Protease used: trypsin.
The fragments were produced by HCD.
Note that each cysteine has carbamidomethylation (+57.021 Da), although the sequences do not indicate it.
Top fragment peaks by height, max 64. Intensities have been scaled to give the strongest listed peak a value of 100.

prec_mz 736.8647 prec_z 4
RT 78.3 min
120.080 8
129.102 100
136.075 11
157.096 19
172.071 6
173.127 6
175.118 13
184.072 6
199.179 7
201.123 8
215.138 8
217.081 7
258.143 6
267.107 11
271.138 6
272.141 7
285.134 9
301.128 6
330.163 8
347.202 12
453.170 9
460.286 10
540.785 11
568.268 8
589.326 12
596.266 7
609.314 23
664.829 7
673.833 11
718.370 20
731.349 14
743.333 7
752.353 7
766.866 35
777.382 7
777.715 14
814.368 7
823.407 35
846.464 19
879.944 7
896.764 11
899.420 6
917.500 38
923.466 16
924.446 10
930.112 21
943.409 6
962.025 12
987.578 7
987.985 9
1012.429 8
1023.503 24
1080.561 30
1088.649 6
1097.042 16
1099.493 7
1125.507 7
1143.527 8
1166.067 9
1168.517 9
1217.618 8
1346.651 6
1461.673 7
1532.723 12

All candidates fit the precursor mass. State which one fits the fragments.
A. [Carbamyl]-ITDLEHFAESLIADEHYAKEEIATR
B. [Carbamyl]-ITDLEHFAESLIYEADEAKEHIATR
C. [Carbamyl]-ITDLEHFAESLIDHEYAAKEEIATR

Option A: [Carbamyl]-ITDLEHFAESLIADEHYAKEEIATR. Tally of matched b and y ions: 30 for A, 18 for B and 22 for C.

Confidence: 99%
Peak labels:
129.102 → a1
917.500 → y8
766.866 → y13(2+)
823.407 → y14(2+)
1080.561 → y9
1023.503 → y18(2+)
609.314 → y10(2+)
930.112 → y24(3+)
718.370 → y6
846.464 → y7
157.096 → b1
923.466 → y16(2+)
1097.042 → y19(2+)
777.715 → y20(3+) M+1
731.349 → y12(2+)
175.118 → y1
347.202 → y3
1532.723 → y13
589.326 → y5
267.107 → internal-EH
136.075 → Imm-Y
673.833 → y11(2+)
540.785 → y9(2+)
460.286 → y4
1168.517 → b10-18
285.134 → internal-HF
987.985 → y17(2+)
453.170 → internal-ADEH
330.163 → internal-TDL
1217.618 → y10
120.080 → Imm-F
201.123 → internal-SL
777.382 → y20(3+)
752.353 → b6
664.829 → y11-18(2+)
1461.673 → y12
217.081 → internal-TD
879.944 → y15(2+)
1099.493 → b9
301.128 → internal-HY
899.420 → b7
1346.651 → y11
173.127 → internal-SL-28
258.143 → b2